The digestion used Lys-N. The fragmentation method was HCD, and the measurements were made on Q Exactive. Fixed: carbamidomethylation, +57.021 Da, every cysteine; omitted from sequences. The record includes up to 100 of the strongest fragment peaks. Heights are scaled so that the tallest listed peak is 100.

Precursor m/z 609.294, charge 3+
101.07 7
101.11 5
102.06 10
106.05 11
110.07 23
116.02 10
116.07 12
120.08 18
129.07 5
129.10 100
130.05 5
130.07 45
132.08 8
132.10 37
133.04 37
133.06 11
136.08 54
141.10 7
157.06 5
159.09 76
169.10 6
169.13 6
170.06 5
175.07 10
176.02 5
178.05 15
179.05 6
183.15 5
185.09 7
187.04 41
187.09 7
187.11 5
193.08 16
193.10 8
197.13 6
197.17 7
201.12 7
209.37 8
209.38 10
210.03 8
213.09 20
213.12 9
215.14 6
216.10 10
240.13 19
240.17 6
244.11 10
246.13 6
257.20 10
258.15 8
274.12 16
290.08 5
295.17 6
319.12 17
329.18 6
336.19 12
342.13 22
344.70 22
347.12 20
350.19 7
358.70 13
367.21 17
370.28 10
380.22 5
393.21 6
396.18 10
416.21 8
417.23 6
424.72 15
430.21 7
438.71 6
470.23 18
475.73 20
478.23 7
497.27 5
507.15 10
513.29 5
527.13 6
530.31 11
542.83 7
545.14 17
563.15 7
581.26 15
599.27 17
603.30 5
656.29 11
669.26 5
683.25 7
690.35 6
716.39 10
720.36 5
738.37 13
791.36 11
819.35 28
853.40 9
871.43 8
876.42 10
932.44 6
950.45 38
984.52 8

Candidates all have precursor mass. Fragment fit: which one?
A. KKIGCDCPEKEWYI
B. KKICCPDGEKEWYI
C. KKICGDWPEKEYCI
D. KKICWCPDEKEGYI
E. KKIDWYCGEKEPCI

Chosen: D (KKICWCPDEKEGYI).

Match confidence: 0.99
Assignments: 101.11 (a1); 102.06 (Imm-E); 129.10 (b2++); 132.10 (y1); 133.04 (Imm-C(cam)); 136.08 (Imm-Y); 159.09 (Imm-W); 240.17 (b2-NH3); 257.20 (b2); 295.17 (y2); 342.13 (internal PDE); 350.19 (b5-NH3++); 358.70 (b5++); 370.28 (b3); 438.71 (b6++); 470.23 (internal PDEK); 475.73 (y8++); 478.23 (internal KEGY); 507.15 (internal CWC); 513.29 (b4-NH3); 530.31 (b4); 599.27 (internal PDEKE); 656.29 (internal PDEKEG); 716.39 (b5); 720.36 (y6-H2O); 738.37 (y6); 853.40 (y7); 876.42 (b6); 932.44 (y8-H2O); 950.45 (y8)